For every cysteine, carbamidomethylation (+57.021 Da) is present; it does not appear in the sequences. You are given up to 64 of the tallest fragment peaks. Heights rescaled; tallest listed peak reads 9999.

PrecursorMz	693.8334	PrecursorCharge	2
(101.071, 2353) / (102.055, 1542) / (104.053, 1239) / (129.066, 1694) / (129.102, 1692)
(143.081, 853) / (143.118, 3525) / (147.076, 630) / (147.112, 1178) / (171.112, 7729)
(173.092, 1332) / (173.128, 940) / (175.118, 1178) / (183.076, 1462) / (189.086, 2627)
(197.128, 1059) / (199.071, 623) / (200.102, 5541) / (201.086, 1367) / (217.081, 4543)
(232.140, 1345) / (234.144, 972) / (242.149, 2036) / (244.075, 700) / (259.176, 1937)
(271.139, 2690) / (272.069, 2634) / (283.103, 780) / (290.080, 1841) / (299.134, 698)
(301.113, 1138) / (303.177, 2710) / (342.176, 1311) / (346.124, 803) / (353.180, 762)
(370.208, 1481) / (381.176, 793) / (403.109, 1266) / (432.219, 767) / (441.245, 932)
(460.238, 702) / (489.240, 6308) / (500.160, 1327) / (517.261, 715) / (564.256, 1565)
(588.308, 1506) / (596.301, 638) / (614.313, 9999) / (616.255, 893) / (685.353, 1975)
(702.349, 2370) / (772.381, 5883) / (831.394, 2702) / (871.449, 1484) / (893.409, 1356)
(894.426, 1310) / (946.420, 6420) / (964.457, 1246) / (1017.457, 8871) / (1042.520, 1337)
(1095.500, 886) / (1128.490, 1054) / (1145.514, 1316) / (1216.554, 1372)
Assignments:
m/z 101.071: imm(Q)
m/z 102.055: imm(E)
m/z 129.066: int(AG)
m/z 143.081: int(AA)
m/z 143.118: a2
m/z 171.112: b2
m/z 173.092: int(EA-28)
m/z 175.118: y1
m/z 183.076: int(EA-18)
m/z 200.102: int(AQ)
m/z 201.086: int(EA)
m/z 232.140: y2
m/z 242.149: b3
m/z 271.139: int(AAQ)
m/z 303.177: y3
m/z 342.176: int(AAQA)
m/z 353.180: b4-17
m/z 370.208: b4
m/z 432.219: y4
m/z 441.245: b5
m/z 489.240: y5
m/z 564.256: y11-18(2+)
m/z 588.308: y6
m/z 702.349: y7
m/z 831.394: y8
m/z 946.420: y9
m/z 1017.457: y10
m/z 1128.490: y11-17
m/z 1145.514: y11
m/z 1216.554: y12
First choice: VAAQADENVGEAGR
Chance of being right: 0.99
Modifications: none; Molecular formula: C55H91N19O23; Matched intensity: 57%; Bonds covered: 12 of 13

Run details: Sample from Homo sapiens. Recorded for this sample: method: strong cation exchange fractionation; extract: strong cation exchange peptide fraction; fraction: SCX fraction 2. Peptide fragmentation: HCD.